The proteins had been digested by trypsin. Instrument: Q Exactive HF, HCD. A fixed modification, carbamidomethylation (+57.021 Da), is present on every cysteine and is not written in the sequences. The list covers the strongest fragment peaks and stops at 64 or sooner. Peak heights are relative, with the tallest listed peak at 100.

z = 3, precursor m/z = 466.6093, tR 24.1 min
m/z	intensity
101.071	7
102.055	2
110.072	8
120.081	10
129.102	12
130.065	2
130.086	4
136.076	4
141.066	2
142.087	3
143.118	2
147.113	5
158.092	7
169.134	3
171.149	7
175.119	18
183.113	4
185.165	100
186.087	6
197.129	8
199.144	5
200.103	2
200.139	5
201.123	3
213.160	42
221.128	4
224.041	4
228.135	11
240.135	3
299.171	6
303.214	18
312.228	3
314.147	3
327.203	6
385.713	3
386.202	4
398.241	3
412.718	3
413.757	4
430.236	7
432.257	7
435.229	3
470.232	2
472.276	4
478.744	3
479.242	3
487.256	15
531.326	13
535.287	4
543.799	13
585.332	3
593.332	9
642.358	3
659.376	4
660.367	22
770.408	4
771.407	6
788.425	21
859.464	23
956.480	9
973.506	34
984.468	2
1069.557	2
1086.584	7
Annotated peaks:
y1+ +R 175.119
y2+ +K 303.214
y3+ +E 432.257
y4+ +V 531.326
y5+ +E 660.367
y6+ +Q 788.425
y7+ +A 859.464
y7++ 430.236
y8+ +N 973.506
y8++ 487.256
y9+ +L 1086.584
y9++ 543.799
y10++ +V 593.332
b2+ +LV 213.160
b3+ +V 312.228
y1-NH3+ 158.092
y5-H2O+ 642.358
y6-H2O+ 770.408
y6-H2O++ 385.713
y6-NH3++ 386.202
y8-NH3+ 956.480
y8-NH3++ 478.744
y9-NH3+ 1069.557
y9-NH3++ 535.287
a2+ 185.165
int. VV-CO 171.149
int. NA 186.087
int. VV 199.144
int. AQ 200.103
int. LN-CO 200.139
int. LN 228.135
int. LNA 299.171
int. NAQ 314.147
int. VLN 327.203
int. VLNA 398.241
imm. Q 101.071
imm. E 102.055
y8-NH3++ M+1 479.242
Likeliest peptide: LVVLNAQEVEKR
Estimated confidence: very strong
Other candidates: n/a
Modifications: none
Molecular formula: C61H108N18O19
Precursor mass error: +1.6 ppm
Explained intensity: 80%
Observed mass: 1396.806 Da
Stretches of unproven order: L1-V2